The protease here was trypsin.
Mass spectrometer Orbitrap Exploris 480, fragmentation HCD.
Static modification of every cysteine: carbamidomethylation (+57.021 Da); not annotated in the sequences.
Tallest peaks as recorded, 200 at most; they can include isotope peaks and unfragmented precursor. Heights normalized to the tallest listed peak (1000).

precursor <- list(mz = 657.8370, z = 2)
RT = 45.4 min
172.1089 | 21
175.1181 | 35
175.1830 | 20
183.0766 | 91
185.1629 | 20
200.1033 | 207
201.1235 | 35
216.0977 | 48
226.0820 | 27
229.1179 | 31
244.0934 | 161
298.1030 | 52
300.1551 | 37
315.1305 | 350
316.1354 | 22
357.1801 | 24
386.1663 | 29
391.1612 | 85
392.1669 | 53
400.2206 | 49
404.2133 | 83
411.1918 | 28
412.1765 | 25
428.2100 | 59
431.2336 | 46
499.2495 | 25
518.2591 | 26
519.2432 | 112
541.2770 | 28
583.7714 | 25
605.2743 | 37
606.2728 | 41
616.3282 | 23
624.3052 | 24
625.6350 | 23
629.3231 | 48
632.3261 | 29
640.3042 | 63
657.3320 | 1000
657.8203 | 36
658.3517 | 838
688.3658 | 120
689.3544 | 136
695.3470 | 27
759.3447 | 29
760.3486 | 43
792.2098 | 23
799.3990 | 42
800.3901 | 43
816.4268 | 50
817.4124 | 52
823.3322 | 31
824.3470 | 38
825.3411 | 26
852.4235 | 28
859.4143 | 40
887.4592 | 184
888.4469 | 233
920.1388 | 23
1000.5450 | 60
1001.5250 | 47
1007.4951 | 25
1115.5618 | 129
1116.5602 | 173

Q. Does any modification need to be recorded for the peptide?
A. None.

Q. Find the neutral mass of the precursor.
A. Neutral mass: 1313.659 Da; formula: (m/z − 1.00728) × 2.

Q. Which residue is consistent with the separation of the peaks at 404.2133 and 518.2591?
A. It works out to 114.0458, which fits asparagine (N) (residue mass 114.0429).

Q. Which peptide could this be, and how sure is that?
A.
1) AQDIAQGLNGAEK [secure]

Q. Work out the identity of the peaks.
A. 172.1089: a2; 183.0766: b2-NH3; 200.1033: b2; 201.1235: int(DI-CO); 216.0977: int(QD-CO); 229.1179: int(DI); 244.0934: int(QD); 298.1030: b3-NH3; 300.1551: int(DIA); 315.1305: b3; 316.1354: b3 isotope; 357.1801: int(QDI); 400.2206: a4; 404.2133: y4; 411.1918: b4-NH3; 428.2100: b4; 499.2495: b5; 518.2591: y5; 688.3658: y7; 799.3990: y8-NH3; 816.4268: y8; 887.4592: y9; 1000.5450: y10; 1115.5618: y11; 1116.5602: y11 isotope